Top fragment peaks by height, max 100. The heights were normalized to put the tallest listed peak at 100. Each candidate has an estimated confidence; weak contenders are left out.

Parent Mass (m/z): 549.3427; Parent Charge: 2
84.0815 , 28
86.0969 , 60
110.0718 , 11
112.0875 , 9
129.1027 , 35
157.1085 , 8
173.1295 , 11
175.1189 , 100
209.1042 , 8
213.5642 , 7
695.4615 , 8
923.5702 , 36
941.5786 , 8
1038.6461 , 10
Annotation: 175.1189: y_1, 941.5786: y_8, 695.4615: b_6, 923.5702: b_8, 157.1085: y_1-H2O, 86.0969: Imm-L/I, 112.0875: Imm-R-NH3
Assignment: RVVLQVLDR, high
PTMs: none
Calculated monoisotopic mass: 1096.6717 Da
Share of listed intensity explained: 68%
Backbone bonds with an ion: 3 of 8
Residues whose order the peaks leave open: V2-V6, L7-D8

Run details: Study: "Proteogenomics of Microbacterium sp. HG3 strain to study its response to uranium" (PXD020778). Sample species: Microbacterium sp. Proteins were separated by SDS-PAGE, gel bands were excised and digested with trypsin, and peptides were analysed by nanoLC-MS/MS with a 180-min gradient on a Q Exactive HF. Proteins were digested with trypsin. Instrument used: Q Exactive HF.